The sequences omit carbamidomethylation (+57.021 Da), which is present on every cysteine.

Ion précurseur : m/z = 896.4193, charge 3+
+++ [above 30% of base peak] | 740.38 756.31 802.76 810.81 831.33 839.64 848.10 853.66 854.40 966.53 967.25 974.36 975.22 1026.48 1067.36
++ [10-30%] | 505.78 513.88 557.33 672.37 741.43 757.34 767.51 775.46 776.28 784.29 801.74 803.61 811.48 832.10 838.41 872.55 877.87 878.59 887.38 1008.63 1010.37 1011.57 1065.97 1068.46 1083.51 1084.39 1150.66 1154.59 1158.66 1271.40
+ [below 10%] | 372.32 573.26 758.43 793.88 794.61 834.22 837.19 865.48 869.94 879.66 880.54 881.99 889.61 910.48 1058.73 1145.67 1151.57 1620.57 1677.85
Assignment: no peptide assigned
Observed mass: 2686.236 Da

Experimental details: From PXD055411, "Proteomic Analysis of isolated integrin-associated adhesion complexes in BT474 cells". The sample originates from Homo sapiens. Recorded for this sample: strain: BT474; material: isolated integrin-associated adhesion complexes. What were the spectra measured on? LTQ FT. Fragments were measured at unit resolution, so match them within 0.5 m/z.